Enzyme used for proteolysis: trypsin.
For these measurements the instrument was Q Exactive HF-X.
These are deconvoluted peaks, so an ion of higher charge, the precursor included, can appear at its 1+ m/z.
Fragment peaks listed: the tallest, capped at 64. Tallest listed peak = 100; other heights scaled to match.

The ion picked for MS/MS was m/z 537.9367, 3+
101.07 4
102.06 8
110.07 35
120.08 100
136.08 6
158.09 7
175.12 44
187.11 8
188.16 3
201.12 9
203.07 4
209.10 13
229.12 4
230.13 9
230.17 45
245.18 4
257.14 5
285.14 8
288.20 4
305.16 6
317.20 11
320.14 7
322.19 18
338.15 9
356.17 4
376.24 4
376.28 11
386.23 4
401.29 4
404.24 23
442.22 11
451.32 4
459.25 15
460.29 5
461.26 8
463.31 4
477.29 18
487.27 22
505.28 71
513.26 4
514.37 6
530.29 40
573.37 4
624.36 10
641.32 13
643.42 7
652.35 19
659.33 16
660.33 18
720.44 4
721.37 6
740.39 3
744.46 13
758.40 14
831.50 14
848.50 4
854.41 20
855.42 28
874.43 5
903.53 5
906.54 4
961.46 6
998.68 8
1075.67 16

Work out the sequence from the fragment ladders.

Converting the precursor at m/z 537.9367 (3+) to neutral mass gives 1610.788 Da.

Reading the y ions from the C-terminus, with water plus a proton (19.018) as the start:
y1 175.12: +156.10 = R
y2 322.19: +147.07 = F
y3 459.25: +137.06 = H
y4 530.29: +71.04 = A
y5 659.33: +129.04 = E
y6 758.40: +99.07 = V
Delta (MH+ - last y): 853.40 = a gap (residues unknown)

Reading the b ions from the N-terminus, with a proton (1.007) as the start:
b1 317.20: +316.19 = S with the terminal +229.16
b2 404.24: +87.04 = S
b3 505.28: +101.04 = T
b4 652.35: +147.07 = F
b6 854.41: +202.06 = a gap that may be A + M, or D + S (this step gives no order)

Sequence with mass gaps: [TMT6plex]-SSTF[202.06]VEAHFR.

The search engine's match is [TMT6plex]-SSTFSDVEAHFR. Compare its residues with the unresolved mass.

202.06 = SD (calculated 202.059)
Total: 1610.789 Da calculated, 1610.788 Da from the precursor.

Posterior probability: 99%
What each peak is:
120.08,imm F
505.28,b3
230.17,whole tag
175.12,y1
530.29,y4
110.07,imm H
855.42,y7-H2O
404.24,b2
487.27,b3-H2O
854.41,b6
652.35,b4
477.29,a3
322.19,y2
659.33,y5
459.25,y3
758.40,y6
641.32,y5-H2O
209.10,int(AH)
442.22,y3-NH3
317.20,b1
624.36,a4
230.13,y3^2
338.15,int(EAH)
201.12,int(VE-CO)
102.06,imm E
285.14,int(HF)
320.14,int(EAH-H2O)
158.09,y1-NH3
721.37,b5-H2O
305.16,y2-NH3
257.14,int(HF-CO)
513.26,y4-NH3
229.12,int(VE)
356.17,int(AHF)
376.24,a2
203.07,int(SD)
386.23,b2-H2O
740.39,y6-H2O